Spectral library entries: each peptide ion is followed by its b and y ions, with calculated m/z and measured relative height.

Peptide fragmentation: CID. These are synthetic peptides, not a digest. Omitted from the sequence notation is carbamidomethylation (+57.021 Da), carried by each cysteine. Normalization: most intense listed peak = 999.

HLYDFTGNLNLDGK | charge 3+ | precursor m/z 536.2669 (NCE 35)
204.134	262 (y(2))
207.610	3 (b(3)^2)
251.150	80 (b(2))
265.124	6 (b(4)^2)
273.648	43 (y(5)^2)
319.161	237 (y(3))
330.190	67 (y(6)^2)
338.658	54 (b(5)^2)
387.211	210 (y(7)^2)
389.182	687 (b(6)^2)
414.214	52 (b(3))
415.722	422 (y(8)^2)
417.693	63 (b(7)^2)
432.245	385 (y(4))
466.246	418 (y(9)^2)
474.714	258 (b(8)^2)
529.241	279 (b(4))
531.256	97 (b(9)^2)
546.288	999 (y(5))
588.278	119 (b(10)^2)
597.293	37 (y(11)^2)
644.820	273 (b(11)^2)
659.372	395 (y(6))
676.309	705 (b(5))
678.825	8 (y(12)^2)
702.333	234 (b(12)^2)
730.844	16 (b(13)^2)
735.367	11 (y(13)^2)
773.415	303 (y(7))
777.357	413 (b(6))
830.437	419 (y(8))
834.378	140 (b(7))
931.484	90 (y(9))
948.421	327 (b(8))
1061.505	26 (b(9))
1175.548	7 (b(10))

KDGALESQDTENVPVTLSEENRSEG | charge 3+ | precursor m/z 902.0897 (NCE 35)
292.114	18 (y(3))
301.151	4 (b(3))
346.154	2 (y(6)^2)
351.177	3 (b(7)^2)
372.188	21 (b(4))
415.206	30 (b(8)^2)
448.215	45 (y(4))
454.191	10 (y(8)^2)
485.272	64 (b(5))
523.243	13 (b(10)^2)
561.257	38 (y(10)^2)
562.258	145 (y(5))
587.765	13 (b(11)^2)
614.314	132 (b(6))
644.786	112 (b(12)^2)
659.318	520 (y(12)^2)
691.301	179 (y(6))
694.320	999 (b(13)^2)
701.346	51 (b(7))
708.852	42 (y(13)^2)
742.847	41 (b(14)^2)
765.873	31 (y(14)^2)
792.381	293 (b(15)^2)
820.343	233 (y(7))
829.405	85 (b(8))
830.395	46 (y(15)^2)
842.905	191 (b(16)^2)
880.919	40 (y(16)^2)
907.375	158 (y(8))
938.432	26 (y(17)^2)
942.963	139 (b(18)^2)
944.432	82 (b(9))
1002.461	32 (y(18)^2)
1007.484	140 (b(19)^2)
1020.459	169 (y(9))
1045.480	76 (b(10))
1045.977	76 (y(19)^2)
1072.005	154 (b(20)^2)
1110.499	27 (y(20)^2)
1121.507	332 (y(10))
1129.027	92 (b(21)^2)
1174.522	55 (b(11))
1202.559	5 (y(22)^2)
1207.078	534 (b(22)^2)
1220.575	31 (y(11))
1231.070	9 (y(23)^2)
1250.594	344 (b(23)^2)
1288.565	66 (b(12))
1288.583	66 (y(24)^2)
1315.115	7 (b(24)^2)
1317.628	997 (y(12))
1387.634	618 (b(13))
1416.697	18 (y(13))
1484.686	1 (b(14))
1530.740	12 (y(14))
1583.755	37 (b(15))
1684.802	1 (b(16))
1760.830	1 (y(16))

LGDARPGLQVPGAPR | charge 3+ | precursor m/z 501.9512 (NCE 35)
171.113	17 (b(2))
172.108	5 (y(3)^2)
175.119	18 (y(1))
249.145	593 (y(5)^2)
257.143	2 (b(5)^2)
272.172	19 (y(2))
286.140	32 (b(3))
298.679	52 (y(6)^2)
334.180	6 (b(7)^2)
343.209	36 (y(3))
357.177	41 (b(4))
362.709	13 (y(7)^2)
390.722	34 (b(8)^2)
400.230	189 (y(4))
419.251	33 (y(8)^2)
447.761	130 (y(9)^2)
454.751	425 (b(9)^2)
496.288	111 (y(10)^2)
497.283	999 (y(5))
513.278	123 (b(5))
552.812	42 (b(11)^2)
574.338	37 (y(11)^2)
581.322	17 (b(12)^2)
596.352	112 (y(6))
609.857	46 (y(12)^2)
610.331	46 (b(6))
616.841	17 (b(13)^2)
665.367	34 (b(14)^2)
667.352	266 (b(7))
667.370	266 (y(13)^2)
695.881	227 (y(14)^2)
724.410	25 (y(7))
780.436	72 (b(8))
837.494	6 (y(8))
894.516	28 (y(9))
908.495	86 (b(9))
991.568	1 (y(10))
1007.563	216 (b(10))

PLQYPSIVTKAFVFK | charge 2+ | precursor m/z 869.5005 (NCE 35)
294.181	57 (y(2))
339.203	260 (b(3))
393.250	38 (y(3))
470.287	14 (y(8)^2)
502.266	201 (b(4))
540.318	56 (y(4))
564.327	19 (b(10)^2)
570.345	16 (y(10)^2)
599.319	39 (b(5))
611.355	83 (y(5))
618.871	105 (y(11)^2)
673.379	25 (b(12)^2)
686.351	33 (b(6))
700.403	70 (y(12)^2)
722.914	60 (b(13)^2)
739.450	83 (y(6))
764.432	146 (y(13)^2)
796.448	47 (b(14)^2)
799.435	70 (b(7))
820.974	147 (y(14)^2)
840.498	147 (y(7))
898.503	62 (b(8))
939.566	150 (y(8))
999.551	35 (b(9))
1052.650	31 (y(9))
1127.646	31 (b(10))
1139.682	67 (y(10))
1198.683	41 (b(11))
1236.735	999 (y(11))
1345.751	62 (b(12))
1399.798	243 (y(12))
1444.820	83 (b(13))
1527.857	27 (y(13))
1591.888	27 (b(14))
1640.941	3 (y(14))

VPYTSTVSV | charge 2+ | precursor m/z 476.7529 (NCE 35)
197.128	18 (b(2))
205.118	691 (y(2))
304.187	58 (y(3))
360.192	281 (b(3))
461.239	84 (b(4))
492.266	18 (y(5))
548.271	38 (b(5))
593.314	20 (y(6))
649.319	88 (b(6))
748.388	999 (b(7))
756.377	31 (y(7))
835.420	549 (b(8))
853.430	19 (y(8))

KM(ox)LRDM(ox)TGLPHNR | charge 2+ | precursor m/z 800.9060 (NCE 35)
276.138	110 (b(2))
289.162	2 (y(2))
389.222	4 (b(3))
404.196	3 (b(6)^2)
426.221	12 (y(3))
483.231	4 (b(8)^2)
523.274	46 (y(4))
539.773	9 (b(9)^2)
545.323	8 (b(4))
588.299	11 (b(10)^2)
656.829	26 (b(11)^2)
660.350	72 (b(5))
663.341	8 (y(11)^2)
693.379	24 (y(6))
736.858	999 (y(12)^2)
794.427	10 (y(7))
941.462	82 (y(8))
1056.489	10 (y(9))
1078.538	34 (b(9))
1175.591	5 (b(10))
1212.590	2 (y(10))
1312.650	2 (b(11))
1325.674	175 (y(11))
1426.693	25 (b(12))

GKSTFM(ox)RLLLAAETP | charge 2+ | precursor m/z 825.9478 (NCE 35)
273.156	1 (b(3))
346.161	3 (y(3))
374.203	4 (b(4))
417.198	3 (y(4))
469.250	2 (b(8)^2)
488.235	4 (y(5))
521.272	3 (b(5))
565.816	1 (y(10)^2)
582.334	11 (b(10)^2)
601.319	9 (y(6))
617.852	77 (b(11)^2)
639.350	10 (y(11)^2)
653.371	80 (b(12)^2)
668.307	11 (b(6))
689.874	14 (y(12)^2)
714.403	15 (y(7))
717.892	134 (b(13)^2)
733.390	17 (y(13)^2)
768.416	999 (b(14)^2)
797.437	11 (y(14)^2)
937.492	9 (b(8))
983.588	3 (y(9))
1050.576	48 (b(9))
1130.624	1 (y(10))
1163.661	74 (b(10))
1234.698	51 (b(11))
1277.692	1 (y(11))
1305.735	17 (b(12))
1378.740	2 (y(12))
1434.777	17 (b(13))
1465.772	6 (y(13))

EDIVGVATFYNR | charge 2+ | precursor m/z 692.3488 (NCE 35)
245.077	46 (b(2))
289.162	48 (y(2))
358.161	142 (b(3))
386.193	2 (y(6)^2)
452.225	205 (y(3))
457.229	130 (b(4))
464.238	31 (y(8)^2)
514.251	107 (b(5))
570.314	52 (y(10)^2)
599.294	217 (y(4))
613.319	286 (b(6))
627.828	5 (y(11)^2)
684.356	127 (b(7))
700.341	343 (y(5))
771.378	999 (y(6))
785.404	104 (b(8))
870.447	131 (y(7))
927.468	707 (y(8))
932.472	70 (b(9))
1026.537	256 (y(9))
1095.536	53 (b(10))
1139.621	14 (y(10))
1209.579	21 (b(11))

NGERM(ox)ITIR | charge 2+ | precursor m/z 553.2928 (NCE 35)
172.072	31 (b(2))
175.119	651 (y(1))
229.111	51 (b(4)^2)
288.203	314 (y(2))
301.114	95 (b(3))
302.629	15 (b(5)^2)
325.189	52 (y(5)^2)
359.171	79 (b(6)^2)
389.251	392 (y(3))
403.239	999 (y(6)^2)
409.695	34 (b(7)^2)
457.215	368 (b(4))
466.237	136 (b(8)^2)
467.761	149 (y(7)^2)
496.271	346 (y(8)^2)
502.335	443 (y(4))
604.251	161 (b(5))
649.370	306 (y(5))
717.335	229 (b(6))
805.471	38 (y(6))
818.383	311 (b(7))
931.467	897 (b(8))
934.514	30 (y(7))
991.535	50 (y(8))

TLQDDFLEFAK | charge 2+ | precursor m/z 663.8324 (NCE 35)
215.139	97 (b(2))
218.150	30 (y(2))
304.176	1 (y(5)^2)
343.198	38 (b(3))
365.218	158 (y(3))
435.224	4 (y(7)^2)
458.225	38 (b(4))
492.737	2 (y(8)^2)
494.261	217 (y(4))
556.767	999 (y(9)^2)
573.251	56 (b(5))
607.345	139 (y(5))
613.309	78 (y(10)^2)
720.320	29 (b(6))
754.413	107 (y(6))
833.404	49 (b(7))
869.440	129 (y(7))
962.447	58 (b(8))
984.467	463 (y(8))
1109.515	29 (b(9))
1112.526	712 (y(9))
1180.552	34 (b(10))
1225.610	2 (y(10))

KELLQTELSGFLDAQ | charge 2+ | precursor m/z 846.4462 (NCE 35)
258.145	33 (b(2))
333.140	123 (y(3))
371.229	110 (b(3))
446.225	211 (y(4))
478.277	9 (b(8)^2)
484.313	235 (b(4))
550.303	12 (b(10)^2)
593.293	98 (y(5))
612.372	326 (b(5))
623.838	101 (b(11)^2)
650.314	242 (y(6))
680.380	98 (b(12)^2)
713.419	240 (b(6))
737.346	875 (y(7))
773.412	955 (b(14)^2)
842.462	1 (b(7))
850.430	10 (y(8))
955.546	999 (b(8))
979.473	180 (y(9))
1042.578	576 (b(9))
1080.521	345 (y(10))
1099.599	174 (b(10))
1208.579	203 (y(11))
1246.668	682 (b(11))
1321.663	109 (y(12))
1359.752	591 (b(12))
1434.747	41 (y(13))
1474.779	321 (b(13))
1545.816	377 (b(14))
1563.790	13 (y(14))

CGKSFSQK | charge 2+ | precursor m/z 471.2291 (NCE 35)
147.113	305 (y(1))
217.097	43 (b(4)^2)
218.059	161 (b(2))
255.140	9 (y(4)^2)
275.171	140 (y(2))
334.147	33 (b(6)^2)
346.154	155 (b(3))
362.203	253 (y(3))
362.703	327 (y(6)^2)
391.214	636 (y(7)^2)
398.176	758 (b(7)^2)
433.186	233 (b(4))
509.272	228 (y(4))
580.255	291 (b(5))
596.304	999 (y(5))
667.287	326 (b(6))
724.399	253 (y(6))
781.420	109 (y(7))
795.345	664 (b(7))